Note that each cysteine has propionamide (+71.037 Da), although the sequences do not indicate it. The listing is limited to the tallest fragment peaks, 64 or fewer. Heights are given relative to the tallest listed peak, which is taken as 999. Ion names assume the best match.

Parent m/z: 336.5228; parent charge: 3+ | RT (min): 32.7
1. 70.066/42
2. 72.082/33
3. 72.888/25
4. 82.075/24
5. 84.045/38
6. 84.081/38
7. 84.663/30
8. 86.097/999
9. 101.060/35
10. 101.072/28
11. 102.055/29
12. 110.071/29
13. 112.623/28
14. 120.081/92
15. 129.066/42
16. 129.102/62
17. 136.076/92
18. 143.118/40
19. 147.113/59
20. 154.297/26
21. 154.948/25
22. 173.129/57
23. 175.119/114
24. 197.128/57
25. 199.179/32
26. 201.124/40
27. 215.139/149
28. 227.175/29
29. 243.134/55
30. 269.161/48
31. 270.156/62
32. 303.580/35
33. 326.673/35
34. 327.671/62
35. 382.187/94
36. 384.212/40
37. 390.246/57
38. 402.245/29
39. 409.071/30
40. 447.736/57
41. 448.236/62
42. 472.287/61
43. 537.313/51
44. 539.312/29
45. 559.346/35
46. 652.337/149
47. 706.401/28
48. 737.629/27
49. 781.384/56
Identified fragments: {"175.119": "y1+ +R", "390.246": "y3+ +SK", "537.313": "y4+ +F", "269.161": "y4++", "652.337": "y5+ +D", "326.673": "y5++", "781.384": "y6+ +E", "447.736": "y7++ +L", "227.175": "b2+ +IL", "382.187": "y6-H2O++", "199.179": "a2+", "215.139": "int. LE-CO", "243.134": "int. LE", "84.045": "Imm-E-H2O", "84.081": "Imm-K-NH3", "86.097": "Imm-L/I", "102.055": "Imm-E", "120.081": "Imm-F", "448.236": "y7++ 13C"}
Candidates:
1. ILEDFSKR [0.99]
Modified residues: none; Molecular formula: C45H74N12O14; Calculated mass: 1006.5447 Da; Mass error: +1.8 ppm; Explained intensity: 64%; Bonds covered: 6 of 7; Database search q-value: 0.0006; Protein match: SKI2 subunit of superkiller complex (SKIC2, A0ABI0P467); Residues: 940-947; Organism: Bos taurus; Neutral mass: 1006.547 Da; Residues the ladder does not order: S6-K7

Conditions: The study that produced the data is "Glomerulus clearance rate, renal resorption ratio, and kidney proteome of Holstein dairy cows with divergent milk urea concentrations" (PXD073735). Material from Bos taurus was analysed. Sample details: strain: German Holstein; material: kidney cortex and medulla; medium: total mixed ration, 15% crude protein. Digested with trypsin. Note that the instrument was Q Exactive HF.